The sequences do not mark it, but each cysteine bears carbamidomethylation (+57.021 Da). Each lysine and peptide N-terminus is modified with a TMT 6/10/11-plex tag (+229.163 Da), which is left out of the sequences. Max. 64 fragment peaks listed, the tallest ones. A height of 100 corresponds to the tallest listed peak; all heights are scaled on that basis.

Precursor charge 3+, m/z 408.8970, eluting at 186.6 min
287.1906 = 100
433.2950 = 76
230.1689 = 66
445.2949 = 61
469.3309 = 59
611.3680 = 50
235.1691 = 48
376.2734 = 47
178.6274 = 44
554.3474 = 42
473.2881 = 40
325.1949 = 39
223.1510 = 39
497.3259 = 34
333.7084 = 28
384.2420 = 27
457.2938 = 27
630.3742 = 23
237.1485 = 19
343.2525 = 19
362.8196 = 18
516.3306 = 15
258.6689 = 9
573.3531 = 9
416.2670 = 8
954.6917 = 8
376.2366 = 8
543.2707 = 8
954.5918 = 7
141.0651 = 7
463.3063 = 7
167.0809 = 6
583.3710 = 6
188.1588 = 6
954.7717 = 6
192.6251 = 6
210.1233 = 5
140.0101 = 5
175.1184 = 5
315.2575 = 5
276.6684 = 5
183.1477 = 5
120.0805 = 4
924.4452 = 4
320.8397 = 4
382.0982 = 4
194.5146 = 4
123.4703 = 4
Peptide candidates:
1) GPIGGAS(ph)K [99%]
Elemental formula: C45[13C]8H92N11[15N]2O17P | Theoretical neutral mass: 1223.6681 Da | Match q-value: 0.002 | Organism: Chlamydomonas reinhardtii | Precursor neutral mass: 1223.669 Da | Stretches of unproven order: none
Fragment matches: 223.1510 -> y2-98^2+ | 230.1689 -> cleaved tag | 258.6689 -> y3-98^2+ | 287.1906 -> b1 | 376.2366 -> precursor-98^3+ | 376.2734 -> y1 | 384.2420 -> b2 | 445.2949 -> y2-98 | 469.3309 -> a3 | 497.3259 -> b3 | 516.3306 -> y3-98 | 543.2707 -> y2 | 554.3474 -> b4 | 573.3531 -> y4-98 | 583.3710 -> a5 | 611.3680 -> b5 | 630.3742 -> y5-98

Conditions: The sample is from Chlamydomonas reinhardtii. Conditions of this sample: method: TMT 6-plex, Q Exactive Plus. The digestion used trypsin. Fragmented using HCD.